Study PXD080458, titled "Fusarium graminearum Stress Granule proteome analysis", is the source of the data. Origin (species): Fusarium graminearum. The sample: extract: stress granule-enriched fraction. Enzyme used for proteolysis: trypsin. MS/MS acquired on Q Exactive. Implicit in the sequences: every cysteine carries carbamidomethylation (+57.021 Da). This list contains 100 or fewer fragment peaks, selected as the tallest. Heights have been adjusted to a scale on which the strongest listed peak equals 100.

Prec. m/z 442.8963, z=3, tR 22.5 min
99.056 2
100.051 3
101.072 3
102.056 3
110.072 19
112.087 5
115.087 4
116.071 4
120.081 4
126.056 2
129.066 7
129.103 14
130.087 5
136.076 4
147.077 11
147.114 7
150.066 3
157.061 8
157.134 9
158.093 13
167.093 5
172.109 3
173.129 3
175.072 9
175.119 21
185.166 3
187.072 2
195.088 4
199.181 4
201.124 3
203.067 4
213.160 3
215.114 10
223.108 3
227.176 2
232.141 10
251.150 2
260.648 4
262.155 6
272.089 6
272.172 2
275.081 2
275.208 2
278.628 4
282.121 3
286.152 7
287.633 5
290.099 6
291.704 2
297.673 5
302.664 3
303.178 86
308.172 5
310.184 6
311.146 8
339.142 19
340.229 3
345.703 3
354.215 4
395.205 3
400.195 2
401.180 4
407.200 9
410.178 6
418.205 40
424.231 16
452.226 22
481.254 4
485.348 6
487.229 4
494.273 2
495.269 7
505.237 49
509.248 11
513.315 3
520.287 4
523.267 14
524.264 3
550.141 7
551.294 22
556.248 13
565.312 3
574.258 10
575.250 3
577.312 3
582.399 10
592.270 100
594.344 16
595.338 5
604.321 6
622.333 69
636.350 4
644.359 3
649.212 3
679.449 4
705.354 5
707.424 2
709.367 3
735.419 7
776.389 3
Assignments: y1 +R 175.119, y2 +G 232.141, y3 +A 303.178, y4 +D 418.205, y5 +S 505.237, y6 +S 592.270, y7 +I 705.354, y8 +A 776.389, b4 339.142, b5 +I 452.226, b6 +V 551.294, b7 +A 622.333, b8 +I 735.419, y1-NH3 158.093, y2-NH3 215.114, y3-NH3 286.152, y4-H2O 400.195, y4-NH3 401.180, y5-H2O 487.229, y6-H2O 574.258, y6-H2O²⁺ 287.633, b7-H2O 604.321, b7-H2O²⁺ 302.664, a4 311.146, a5 424.231, a8 707.424, int(AG-CO) 101.072, int(AG) 129.066, int(SS-CO) 147.077, int(SS-H2O) 157.061, int(GH-CO) 167.093, int(IS-CO) 173.129, int(SS) 175.072, int(IV-CO) 185.166, int(DA) 187.072, int(GH) 195.088, int(IS) 201.124, int(SD) 203.067, int(IV) 213.160, int(HI) 251.150, int(SSD-H2O) 272.089, int(SGH) 282.121, int(SSD) 290.099, int(GHI) 308.172, int(SGHI) 395.205, imm H 110.072, imm R-NH3 112.087
Peptide matches:
- GSGHIVAISSDAGR (0.99)
Error: -1.3 ppm
Explained intensity: 71%
Bond coverage: 10 of 13
Protein match: Carrier domain-containing protein (FUG_LOCUS428818, A0A2H3G409)
Protein positions: 1168-1181
Measured neutral mass: 1325.667 Da
Stretches of unproven order: G1-H4